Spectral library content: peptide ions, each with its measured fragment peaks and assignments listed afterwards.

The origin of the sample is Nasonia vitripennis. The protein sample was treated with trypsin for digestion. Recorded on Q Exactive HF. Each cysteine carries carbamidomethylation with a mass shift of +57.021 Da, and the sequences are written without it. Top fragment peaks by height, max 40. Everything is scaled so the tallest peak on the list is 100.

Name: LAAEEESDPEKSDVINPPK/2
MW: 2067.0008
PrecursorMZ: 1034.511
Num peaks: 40
147.1129 4 y1
185.1279 5 b2
201.0868 3 internal AE
244.1652 13 y2
256.1655 4 b3
323.2082 4 y3-H2O
330.1277 4 internal AEE
341.2178 100 y3
385.2078 4 b4
438.2343 9 y4-NH3
455.2612 19 y4
514.2482 5 b5
568.3453 3 y5
643.3021 5
667.4133 6 y6
701.3042 3 b13²⁺
769.4078 8
777.8856 3 y14²⁺
827.3364 6 b8-H2O
842.3999 4 y15²⁺
845.3513 16 b8
869.4740 6 y8
883.4496 15
907.4246 4
942.4502 6 y17²⁺
969.5275 9
977.9647 3 y18²⁺
997.5562 4
1025.5000 8 p-H2O²⁺
1071.4457 3 b10
1206.6315 3 y11-NH3
1223.6628 39 y11
1338.6801 7 y12
1401.6005 9 b13
1425.7148 10 y13
1500.6752 6 b14
1554.7607 6 y14
1613.7489 11 b15
1710.7690 5 b16-NH3
1727.7960 40 b16
Reliability: 0.99

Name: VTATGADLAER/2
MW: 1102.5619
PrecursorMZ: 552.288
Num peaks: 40
84.0812 16
86.0969 51 imm(L/I)
110.0716 16
120.0808 16
128.1067 25
129.1020 33
136.0754 31
145.0969 20 internal TA-CO
147.1122 15
173.0921 27 internal TA
173.1281 75 a2
175.1187 29 y1
183.1125 80 b2-H2O
201.1228 92 b2
211.1075 8
229.1177 22 internal DL
235.1069 16
249.1585 12
254.1496 35 b3-H2O
375.1963 16 y3
437.2448 12
437.7402 8
443.2246 13 y9-H2O²⁺
488.2819 33 y4
493.7461 15 y10-H2O²⁺
530.3372 9
542.2906 12
543.2860 10 p-H2O²⁺
603.3082 26 y5
645.3626 11
663.3176 8
674.3434 18 y6
731.3667 81 y7
760.3920 26
792.3639 10
832.4142 80 y8
873.4745 23
885.4334 9 y9-H2O
903.4512 100 y9
1004.5002 19 y10
Reliability: 0.99